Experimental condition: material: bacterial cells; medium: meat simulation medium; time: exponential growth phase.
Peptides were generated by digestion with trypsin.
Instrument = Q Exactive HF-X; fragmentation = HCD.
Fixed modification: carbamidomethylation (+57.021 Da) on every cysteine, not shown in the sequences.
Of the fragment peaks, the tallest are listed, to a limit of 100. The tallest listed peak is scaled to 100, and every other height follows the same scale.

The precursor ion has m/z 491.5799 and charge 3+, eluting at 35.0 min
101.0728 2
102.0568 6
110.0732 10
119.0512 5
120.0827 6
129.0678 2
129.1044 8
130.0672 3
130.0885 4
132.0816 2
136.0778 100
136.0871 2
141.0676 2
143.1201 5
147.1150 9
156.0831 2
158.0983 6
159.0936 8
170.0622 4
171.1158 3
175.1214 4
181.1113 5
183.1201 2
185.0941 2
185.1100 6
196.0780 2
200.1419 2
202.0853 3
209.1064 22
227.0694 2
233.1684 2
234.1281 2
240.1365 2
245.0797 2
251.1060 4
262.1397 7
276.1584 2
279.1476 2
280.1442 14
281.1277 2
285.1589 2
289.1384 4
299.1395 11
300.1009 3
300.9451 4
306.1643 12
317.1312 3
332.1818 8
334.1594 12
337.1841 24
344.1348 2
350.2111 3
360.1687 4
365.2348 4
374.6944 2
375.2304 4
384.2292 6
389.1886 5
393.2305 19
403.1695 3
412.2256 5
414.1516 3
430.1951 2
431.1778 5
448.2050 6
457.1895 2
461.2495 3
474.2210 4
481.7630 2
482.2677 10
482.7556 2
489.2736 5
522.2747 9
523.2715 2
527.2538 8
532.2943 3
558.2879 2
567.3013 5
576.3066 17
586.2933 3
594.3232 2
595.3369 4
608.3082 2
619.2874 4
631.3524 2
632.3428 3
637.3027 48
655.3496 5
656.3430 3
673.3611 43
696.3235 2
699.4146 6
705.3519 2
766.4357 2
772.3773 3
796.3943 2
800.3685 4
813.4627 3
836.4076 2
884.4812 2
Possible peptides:
1. HAAIEDYPSNIDK (prob. 0.99)
Chemical formula: C64H97N17O23; Calculated monoisotopic mass: 1471.6943 Da; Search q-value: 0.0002; Stretches of unproven order: H1-A2, I11-D12
Fragment matches:
immonium E	102.0568
immonium H	110.0732
y1-H2O	129.1044
y1-NH3	130.0885
immonium Y	136.0778
y1	147.1150
a2	181.1113
int PS	185.0941
int SN	202.0853
b2	209.1064
int ED-H2O	227.0694
int ED	245.0797
b3	280.1442
int PSN-H2O	281.1277
int PSN	299.1395
y6(2+)	337.1841
a4	365.2348
y3	375.2304
b4	393.2305
int PSNI	412.2256
y4	489.2736
b5	522.2747
int PSNID	527.2538
y5	576.3066
b6-H2O	619.2874
b6	637.3027
y6-H2O	655.3496
y6	673.3611
a7	772.3773
b7	800.3685